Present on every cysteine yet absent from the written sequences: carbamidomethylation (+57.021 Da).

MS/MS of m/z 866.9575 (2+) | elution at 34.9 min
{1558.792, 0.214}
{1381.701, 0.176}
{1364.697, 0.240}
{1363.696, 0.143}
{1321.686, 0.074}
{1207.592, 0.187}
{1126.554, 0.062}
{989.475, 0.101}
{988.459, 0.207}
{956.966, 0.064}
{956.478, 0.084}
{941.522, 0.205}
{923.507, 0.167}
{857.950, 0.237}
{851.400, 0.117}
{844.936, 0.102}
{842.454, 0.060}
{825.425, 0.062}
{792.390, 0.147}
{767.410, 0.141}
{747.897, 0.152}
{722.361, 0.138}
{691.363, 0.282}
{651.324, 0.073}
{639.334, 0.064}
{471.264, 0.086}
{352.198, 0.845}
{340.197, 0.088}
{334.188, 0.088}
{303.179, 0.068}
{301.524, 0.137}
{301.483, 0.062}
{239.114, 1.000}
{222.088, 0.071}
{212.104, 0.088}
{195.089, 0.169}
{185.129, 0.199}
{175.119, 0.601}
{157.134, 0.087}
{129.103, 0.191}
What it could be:
* THLPEVDVPAERVDR, 0.90
Mods: none
Molecular formula: C74H121N23O25
Monoisotopic mass: 1731.8904 Da
Cleavages seen: 5 of 14
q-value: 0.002
Observed mass: 1731.900 Da
Residues the ladder does not order: T1-H2, P4-D7, P9-D14
Fragment matches:
ion	m/z
y1	175.12
b2	239.11
b3-18	334.19
b3	352.20
y8^2	471.26
y12^2	691.36
y13^2	747.90
b7	792.39
y7-17	825.43
y7	842.45
precursor-18^2	857.95
y8-18	923.51
y8	941.52
y12-18	1363.70
y12-17	1364.70
y12	1381.70
b14	1558.79

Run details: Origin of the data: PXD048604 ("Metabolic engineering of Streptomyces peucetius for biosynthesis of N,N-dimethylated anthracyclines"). The material is from Streptomyces peucetius subsp. caesius. Protease for the digest: trypsin. The instrument was Q Exactive HF, and the fragmentation method was HCD.